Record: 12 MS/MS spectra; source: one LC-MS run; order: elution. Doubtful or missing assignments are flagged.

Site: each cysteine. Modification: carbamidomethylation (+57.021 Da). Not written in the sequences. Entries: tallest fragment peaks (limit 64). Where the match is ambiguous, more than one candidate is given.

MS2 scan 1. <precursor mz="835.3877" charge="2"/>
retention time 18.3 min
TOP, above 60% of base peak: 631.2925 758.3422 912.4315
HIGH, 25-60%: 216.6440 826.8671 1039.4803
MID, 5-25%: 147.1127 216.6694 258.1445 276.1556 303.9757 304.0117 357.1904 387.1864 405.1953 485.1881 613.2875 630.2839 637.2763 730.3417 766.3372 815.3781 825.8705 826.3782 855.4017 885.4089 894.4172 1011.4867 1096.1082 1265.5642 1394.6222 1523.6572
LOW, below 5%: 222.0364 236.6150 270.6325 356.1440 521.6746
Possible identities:
1. REAGSEGAPP(ox)APEEEK: 70%
2. something unlisted: 30%
Peak labels: 147.1127 (y1), 258.1445 (y2-H2O), 276.1556 (y2), 356.1440 (int PEE), 357.1904 (b3), 387.1864 (y3-H2O), 405.1953 (y3), 485.1881 (int PEEE), 613.2875 (y5-H2O), 630.2839 (b6), 631.2925 (y5), 758.3422 (b8), 815.3781 (y7), 826.3782 (parent-H2O^2+), 826.8671 (parent-NH3^2+), 855.4017 (b9), 894.4172 (y8-H2O), 912.4315 (y8), 1011.4867 (a11), 1039.4803 (b11), 1265.5642 (b13), 1394.6222 (b14), 1523.6572 (b15)

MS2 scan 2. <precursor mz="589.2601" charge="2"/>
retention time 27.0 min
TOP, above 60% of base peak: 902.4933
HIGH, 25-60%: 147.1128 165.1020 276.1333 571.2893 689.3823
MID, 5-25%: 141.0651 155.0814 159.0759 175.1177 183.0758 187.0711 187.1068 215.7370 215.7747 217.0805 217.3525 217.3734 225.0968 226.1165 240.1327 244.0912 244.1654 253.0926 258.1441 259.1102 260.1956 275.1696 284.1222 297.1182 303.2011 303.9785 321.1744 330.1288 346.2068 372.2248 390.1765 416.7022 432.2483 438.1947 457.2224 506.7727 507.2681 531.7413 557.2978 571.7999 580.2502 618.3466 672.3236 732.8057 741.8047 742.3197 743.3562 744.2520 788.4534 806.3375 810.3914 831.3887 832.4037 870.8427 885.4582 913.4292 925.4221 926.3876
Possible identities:
1. DHDGDGFISSK: 85%
2. something unlisted: 15%
Peak labels: 147.1128 (y1), 225.0968 (a2), 253.0926 (b2), 321.1744 (y3), 531.7413 (y10^2+), 580.2502 (parent-H2O^2+), 744.2520 (b7), 810.3914 (y8), 925.4221 (y9)

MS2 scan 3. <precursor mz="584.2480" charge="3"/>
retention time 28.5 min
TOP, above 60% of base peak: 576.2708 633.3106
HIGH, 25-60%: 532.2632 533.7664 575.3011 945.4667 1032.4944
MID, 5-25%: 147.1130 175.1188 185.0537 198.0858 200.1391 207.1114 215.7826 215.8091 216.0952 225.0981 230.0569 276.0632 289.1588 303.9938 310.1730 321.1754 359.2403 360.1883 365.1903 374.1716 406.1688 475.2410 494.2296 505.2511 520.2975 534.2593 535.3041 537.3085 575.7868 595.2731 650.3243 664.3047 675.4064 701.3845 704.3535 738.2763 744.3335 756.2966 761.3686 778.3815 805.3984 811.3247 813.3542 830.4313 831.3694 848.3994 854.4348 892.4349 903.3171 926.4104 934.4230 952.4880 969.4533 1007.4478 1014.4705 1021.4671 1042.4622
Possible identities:
1. N(deam)IHETCM(ox)SQTGWNR: 65%
2. something unlisted: 35%
Peak labels: 175.1188 (y1), 289.1588 (y2), 475.2410 (y3), 532.2632 (y4), 633.3106 (y5), 756.2966 (b6), 761.3686 (y6), 831.3694 (y7-NH3), 848.3994 (y7)

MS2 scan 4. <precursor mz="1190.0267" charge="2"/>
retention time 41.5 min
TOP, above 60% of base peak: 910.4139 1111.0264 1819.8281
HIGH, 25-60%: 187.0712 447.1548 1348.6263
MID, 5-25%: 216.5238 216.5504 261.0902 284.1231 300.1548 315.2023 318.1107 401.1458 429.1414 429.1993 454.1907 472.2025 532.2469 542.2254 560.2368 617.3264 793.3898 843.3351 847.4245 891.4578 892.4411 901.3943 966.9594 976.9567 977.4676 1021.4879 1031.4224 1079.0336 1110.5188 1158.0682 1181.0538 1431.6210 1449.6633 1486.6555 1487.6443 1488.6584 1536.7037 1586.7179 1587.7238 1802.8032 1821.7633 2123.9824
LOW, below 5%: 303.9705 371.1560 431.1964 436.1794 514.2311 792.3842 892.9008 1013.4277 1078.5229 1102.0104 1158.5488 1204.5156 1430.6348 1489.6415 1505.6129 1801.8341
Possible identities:
1. EMGEIPGESTPTESSTESSQPAK: 99%
Peak labels: 187.0712 (int GE), 261.0902 (b2), 284.1231 (int PGE), 300.1548 (int GEI), 315.2023 (y3), 318.1107 (b3), 371.1560 (int PGES), 429.1414 (b4-H2O), 429.1993 (int TPTE), 431.1964 (int MGEI), 447.1548 (b4), 472.2025 (int PGEST), 532.2469 (a5), 542.2254 (b5-H2O), 560.2368 (b5), 617.3264 (y6), 847.4245 (y8), 901.3943 (y18-H2O^2+), 910.4139 (y18^2+), 966.9594 (y19^2+), 1013.4277 (b10-H2O), 1021.4879 (y10), 1031.4224 (b10), 1348.6263 (y13), 1449.6633 (y14), 1536.7037 (y15), 1801.8341 (y18-H2O), 1802.8032 (y18-NH3), 1819.8281 (y18)

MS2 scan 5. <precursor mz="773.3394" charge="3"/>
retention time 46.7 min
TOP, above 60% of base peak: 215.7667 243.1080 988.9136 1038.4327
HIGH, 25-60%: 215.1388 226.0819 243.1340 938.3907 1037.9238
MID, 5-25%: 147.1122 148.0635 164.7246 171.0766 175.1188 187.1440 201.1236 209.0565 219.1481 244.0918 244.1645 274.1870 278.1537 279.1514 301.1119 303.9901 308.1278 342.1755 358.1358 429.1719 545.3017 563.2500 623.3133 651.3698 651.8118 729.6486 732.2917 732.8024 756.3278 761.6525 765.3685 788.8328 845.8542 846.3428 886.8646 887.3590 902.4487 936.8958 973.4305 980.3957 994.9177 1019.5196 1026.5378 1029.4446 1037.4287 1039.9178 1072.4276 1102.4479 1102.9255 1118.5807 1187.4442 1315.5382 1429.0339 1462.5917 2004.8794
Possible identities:
1. NQVTGQDIFQDN(deam)HEEGPTCK: 30%
2. something unlisted: 70%
Peak labels: 147.1122 (y1), 226.0819 (b2-NH3), 243.1080 (b2), 301.1119 (int GQD), 342.1755 (b3), 845.8542 (y14^2+), 938.3907 (y16^2+), 980.3957 (y17-NH3^2+), 988.9136 (y17^2+), 1029.4446 (y18-H2O^2+), 1038.4327 (y18^2+), 1072.4276 (y9), 1187.4442 (y10), 1315.5382 (y11), 1462.5917 (y12)

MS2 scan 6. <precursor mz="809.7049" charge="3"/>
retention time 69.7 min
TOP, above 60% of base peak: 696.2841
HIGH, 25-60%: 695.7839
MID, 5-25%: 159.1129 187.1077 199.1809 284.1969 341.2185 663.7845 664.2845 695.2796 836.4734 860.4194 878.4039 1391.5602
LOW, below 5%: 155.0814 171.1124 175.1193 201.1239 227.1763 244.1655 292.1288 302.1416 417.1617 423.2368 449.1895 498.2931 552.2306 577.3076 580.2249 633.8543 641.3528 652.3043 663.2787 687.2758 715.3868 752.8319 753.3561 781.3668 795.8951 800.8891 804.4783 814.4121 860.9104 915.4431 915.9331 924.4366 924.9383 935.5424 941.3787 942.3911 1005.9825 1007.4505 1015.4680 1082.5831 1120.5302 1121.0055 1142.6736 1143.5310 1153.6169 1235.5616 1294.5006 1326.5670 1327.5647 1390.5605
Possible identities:
1. SVDDYQ(deam)ECYLAM(ox)VPSHAVVAR: 55%
2. something unlisted: 45%
Peak labels: 159.1129 (a2), 175.1193 (y1), 187.1077 (b2), 341.2185 (int AVVA), 417.1617 (b4), 552.2306 (a5), 577.3076 (y11^2+), 580.2249 (b5), 633.8543 (y12^2+), 715.3868 (y13^2+), 836.4734 (y8), 915.4431 (y16-H2O^2+), 915.9331 (y16-NH3^2+), 924.4366 (y16^2+), 924.9383 (y16^2+ 13C), 935.5424 (y9), 1005.9825 (y17^2+), 1082.5831 (y10), 1121.0055 (y19^2+), 1153.6169 (y11)

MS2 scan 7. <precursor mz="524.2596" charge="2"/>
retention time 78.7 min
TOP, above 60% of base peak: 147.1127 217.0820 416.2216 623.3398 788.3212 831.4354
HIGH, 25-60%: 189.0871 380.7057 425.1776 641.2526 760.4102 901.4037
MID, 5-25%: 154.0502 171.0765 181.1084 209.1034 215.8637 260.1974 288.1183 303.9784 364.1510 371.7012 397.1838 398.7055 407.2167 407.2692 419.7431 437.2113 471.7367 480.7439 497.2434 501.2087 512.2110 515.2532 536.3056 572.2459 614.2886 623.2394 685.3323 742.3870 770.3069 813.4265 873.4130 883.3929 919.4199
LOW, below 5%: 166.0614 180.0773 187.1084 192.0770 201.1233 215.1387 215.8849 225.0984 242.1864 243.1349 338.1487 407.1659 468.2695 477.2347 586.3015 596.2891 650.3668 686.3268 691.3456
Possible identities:
1. SEAHSEFLK: 99%
Peak labels: 147.1127 (y1), 181.1084 (int AH-CO), 189.0871 (a2), 209.1034 (int AH), 217.0820 (b2), 225.0984 (int HS), 242.1864 (y2-H2O), 260.1974 (y2), 288.1183 (b3), 338.1487 (int EAH), 364.1510 (int SEF), 371.7012 (y6-H2O^2+), 380.7057 (y6^2+), 397.1838 (a4), 407.1659 (b4-H2O), 407.2167 (y7-H2O^2+), 407.2692 (y3), 416.2216 (y7^2+), 425.1776 (b4), 471.7367 (y8-H2O^2+), 477.2347 (int SEFL), 480.7439 (y8^2+), 501.2087 (int HSEF), 512.2110 (b5), 515.2532 (parent-H2O^2+), 536.3056 (y4), 623.2394 (b6-H2O), 623.3398 (y5), 641.2526 (b6), 742.3870 (y6-H2O), 770.3069 (b7-H2O), 788.3212 (b7), 813.4265 (y7-H2O), 831.4354 (y7), 873.4130 (a8), 883.3929 (b8-H2O), 901.4037 (b8)

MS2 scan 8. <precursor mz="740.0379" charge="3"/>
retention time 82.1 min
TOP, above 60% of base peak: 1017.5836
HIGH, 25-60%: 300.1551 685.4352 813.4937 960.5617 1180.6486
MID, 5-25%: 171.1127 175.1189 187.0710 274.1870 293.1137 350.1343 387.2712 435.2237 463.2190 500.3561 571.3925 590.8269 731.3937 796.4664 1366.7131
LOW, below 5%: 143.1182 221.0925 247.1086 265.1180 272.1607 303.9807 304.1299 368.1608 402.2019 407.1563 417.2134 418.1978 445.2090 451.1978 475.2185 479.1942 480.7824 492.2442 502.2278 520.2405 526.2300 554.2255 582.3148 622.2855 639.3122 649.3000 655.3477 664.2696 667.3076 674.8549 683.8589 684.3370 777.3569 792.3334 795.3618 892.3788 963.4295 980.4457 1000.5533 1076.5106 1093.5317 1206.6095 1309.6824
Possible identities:
1. QFKLSCSKLAASFQSMEVR at M+1: 30%
2. QFKLSCSKLAASFQ(deam)SMEVR: 5%
3. something unlisted: 65%
The extra dalton could be deamidation or an isotope peak.
Peak labels for the first candidate: 175.1189 (y1), 274.1870 (y2), 582.3148 (b10^2+), 674.8549 (y12-H2O^2+), 683.8589 (y12^2+), 1366.7131 (y12)

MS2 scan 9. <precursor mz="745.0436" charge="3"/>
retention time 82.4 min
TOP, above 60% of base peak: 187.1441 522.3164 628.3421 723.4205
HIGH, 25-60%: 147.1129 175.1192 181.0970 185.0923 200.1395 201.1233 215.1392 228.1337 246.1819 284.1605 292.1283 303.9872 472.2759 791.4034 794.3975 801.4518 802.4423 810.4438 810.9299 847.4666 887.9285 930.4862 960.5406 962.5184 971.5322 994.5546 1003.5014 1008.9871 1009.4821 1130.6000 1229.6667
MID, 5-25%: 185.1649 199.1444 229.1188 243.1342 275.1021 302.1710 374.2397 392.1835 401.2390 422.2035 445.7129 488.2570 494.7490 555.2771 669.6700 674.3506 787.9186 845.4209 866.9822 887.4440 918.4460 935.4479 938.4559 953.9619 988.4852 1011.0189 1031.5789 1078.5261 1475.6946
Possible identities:
1. NIVAFHDFSSDLEHVPHLR: 90%
Peak labels: 175.1192 (y1), 200.1395 (a2), 228.1337 (b2), 522.3164 (y4), 918.4460 (y15^2+), 953.9619 (y16^2+), 1003.5014 (y17^2+), 1475.6946 (b13)

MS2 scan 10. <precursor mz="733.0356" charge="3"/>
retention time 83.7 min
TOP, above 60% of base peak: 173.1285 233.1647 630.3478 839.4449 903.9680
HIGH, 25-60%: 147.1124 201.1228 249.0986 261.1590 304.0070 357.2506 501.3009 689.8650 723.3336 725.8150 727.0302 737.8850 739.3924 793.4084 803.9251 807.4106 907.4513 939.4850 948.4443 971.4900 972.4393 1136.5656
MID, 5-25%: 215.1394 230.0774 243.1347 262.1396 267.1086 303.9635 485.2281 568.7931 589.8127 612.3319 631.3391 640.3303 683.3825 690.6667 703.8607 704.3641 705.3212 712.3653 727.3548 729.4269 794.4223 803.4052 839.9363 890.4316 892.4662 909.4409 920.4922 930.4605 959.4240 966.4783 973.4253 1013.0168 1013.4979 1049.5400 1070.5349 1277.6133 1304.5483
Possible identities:
1. EHLDDLPGALSELSDLHAHK: 99%
Peak labels: 147.1124 (y1), 249.0986 (b2-H2O), 267.1086 (b2), 568.7931 (y10^2+), 705.3212 (b6-H2O), 723.3336 (b6), 727.0302 (parent-H2O^3+), 727.3548 (parent-NH3^3+), 737.8850 (y14^2+), 794.4223 (y15^2+), 807.4106 (y7), 909.4409 (y17^2+), 920.4922 (y8), 948.4443 (b9), 1049.5400 (y9), 1136.5656 (y10), 1277.6133 (b12)

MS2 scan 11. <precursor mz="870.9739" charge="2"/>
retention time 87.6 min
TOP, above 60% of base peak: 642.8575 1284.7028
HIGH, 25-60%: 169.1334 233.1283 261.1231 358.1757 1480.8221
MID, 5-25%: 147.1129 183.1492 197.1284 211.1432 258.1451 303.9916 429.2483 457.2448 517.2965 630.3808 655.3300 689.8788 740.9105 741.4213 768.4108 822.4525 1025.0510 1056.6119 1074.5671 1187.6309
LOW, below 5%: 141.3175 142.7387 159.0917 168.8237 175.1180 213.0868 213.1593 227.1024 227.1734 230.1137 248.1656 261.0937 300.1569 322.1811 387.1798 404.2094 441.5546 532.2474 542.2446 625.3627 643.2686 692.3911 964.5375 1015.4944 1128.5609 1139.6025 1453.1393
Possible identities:
1. PYPVPISDEILIQEK: 99%
Peak labels: 147.1129 (y1), 169.1334 (int PV-CO), 183.1492 (int PI-CO), 197.1284 (int PV), 211.1432 (int PI), 227.1734 (int IL), 233.1283 (a2), 258.1451 (y2-H2O), 261.1231 (b2), 358.1757 (b3), 404.2094 (y3), 429.2483 (a4), 457.2448 (b4), 517.2965 (y4), 542.2446 (int PISDE), 630.3808 (y5), 642.8575 (y11^2+), 655.3300 (int PISDEI), 692.3911 (y12^2+), 740.9105 (y13^2+), 822.4525 (y14^2+), 1074.5671 (y9), 1284.7028 (y11), 1480.8221 (y13)

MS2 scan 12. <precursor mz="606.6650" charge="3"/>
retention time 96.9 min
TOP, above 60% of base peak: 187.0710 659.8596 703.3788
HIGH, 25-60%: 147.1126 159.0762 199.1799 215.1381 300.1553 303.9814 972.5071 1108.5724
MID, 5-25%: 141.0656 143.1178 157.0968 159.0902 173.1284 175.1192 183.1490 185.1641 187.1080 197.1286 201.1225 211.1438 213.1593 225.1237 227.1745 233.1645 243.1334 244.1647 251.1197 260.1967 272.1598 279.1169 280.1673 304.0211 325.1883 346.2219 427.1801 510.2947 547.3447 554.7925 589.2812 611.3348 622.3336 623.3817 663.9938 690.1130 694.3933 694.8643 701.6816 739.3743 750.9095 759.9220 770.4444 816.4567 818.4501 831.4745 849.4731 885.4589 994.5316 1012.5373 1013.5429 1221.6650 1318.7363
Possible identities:
1. GELLSPINYHFLSSLK: 99%
Peak labels: 147.1126 (y1), 159.0762 (a2), 173.1284 (int LS-CO), 183.1490 (int PI-CO), 187.0710 (b2), 199.1799 (int LL-CO), 201.1225 (int LS), 211.1438 (int PI), 215.1381 (int EL-CO), 225.1237 (int EL-H2O), 227.1745 (int LL), 243.1334 (int EL), 260.1967 (y2), 272.1598 (a3), 300.1553 (b3), 325.1883 (int PIN), 547.3447 (y5), 554.7925 (y9^2+), 611.3348 (y10^2+), 659.8596 (y11^2+), 694.8643 (y12-NH3^2+), 703.3788 (y12^2+), 750.9095 (y13-H2O^2+), 759.9220 (y13^2+), 816.4567 (y14^2+), 831.4745 (y7), 994.5316 (y8), 1108.5724 (y9), 1221.6650 (y10)

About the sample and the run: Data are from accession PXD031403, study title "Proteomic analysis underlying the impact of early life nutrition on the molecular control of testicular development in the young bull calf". organism=Bos taurus. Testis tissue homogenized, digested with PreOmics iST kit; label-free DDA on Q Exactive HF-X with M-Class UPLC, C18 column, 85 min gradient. Digestion protease: trypsin. The spectra were recorded with HCD fragmentation.